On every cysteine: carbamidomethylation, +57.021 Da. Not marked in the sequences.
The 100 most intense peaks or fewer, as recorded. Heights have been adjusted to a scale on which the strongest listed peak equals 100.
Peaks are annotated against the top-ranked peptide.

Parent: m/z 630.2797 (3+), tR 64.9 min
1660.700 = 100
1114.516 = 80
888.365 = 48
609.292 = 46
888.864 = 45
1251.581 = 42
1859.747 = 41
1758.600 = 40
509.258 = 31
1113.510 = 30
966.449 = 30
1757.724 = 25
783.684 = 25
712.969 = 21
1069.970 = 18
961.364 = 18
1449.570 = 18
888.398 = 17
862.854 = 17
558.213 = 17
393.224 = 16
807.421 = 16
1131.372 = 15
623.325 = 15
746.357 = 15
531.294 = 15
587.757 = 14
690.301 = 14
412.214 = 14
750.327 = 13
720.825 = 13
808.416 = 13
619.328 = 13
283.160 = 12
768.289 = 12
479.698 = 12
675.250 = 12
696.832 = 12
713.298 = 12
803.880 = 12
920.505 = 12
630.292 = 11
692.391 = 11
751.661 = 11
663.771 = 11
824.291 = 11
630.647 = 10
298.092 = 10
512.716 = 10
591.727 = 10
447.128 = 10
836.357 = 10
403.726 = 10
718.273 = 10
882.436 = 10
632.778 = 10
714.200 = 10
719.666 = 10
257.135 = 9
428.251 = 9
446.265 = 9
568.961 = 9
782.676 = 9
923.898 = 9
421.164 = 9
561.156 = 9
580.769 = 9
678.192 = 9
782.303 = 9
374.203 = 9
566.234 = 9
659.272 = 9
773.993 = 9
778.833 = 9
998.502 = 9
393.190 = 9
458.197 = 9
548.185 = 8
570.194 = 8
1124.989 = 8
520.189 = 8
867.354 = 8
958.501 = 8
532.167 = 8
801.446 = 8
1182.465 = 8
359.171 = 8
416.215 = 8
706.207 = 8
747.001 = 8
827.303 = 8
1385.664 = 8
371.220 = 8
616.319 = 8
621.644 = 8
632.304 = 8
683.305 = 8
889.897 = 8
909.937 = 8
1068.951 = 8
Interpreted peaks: 393.224 y_3, 548.185 internal SCYH, 609.292 y_5, 778.833 y_12-NH3(2+), 888.365 y_14(2+), 888.864 y_14(2+)+i, 966.449 y_8, 1113.510 y_9, 1660.700 y_13, 1757.724 y_14-H2O
Sequence: IDSCYHFEEVTDAFR 0.90
Mods: only the fixed ones
Precursor mass error: +4.0 ppm
Bonds covered: 6 of 14
Protein match: Vesicle amine transport 1 (LOC116061388, A0A8C9WST6)
Measured neutral mass: 1887.817 Da
Order taken from the database: S3-H6, E8-V10, T11-D12, A13-R15

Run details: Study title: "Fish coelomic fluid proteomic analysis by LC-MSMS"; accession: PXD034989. enzyme=trypsin. Tandem mass spectra were obtained on timsTOF Pro.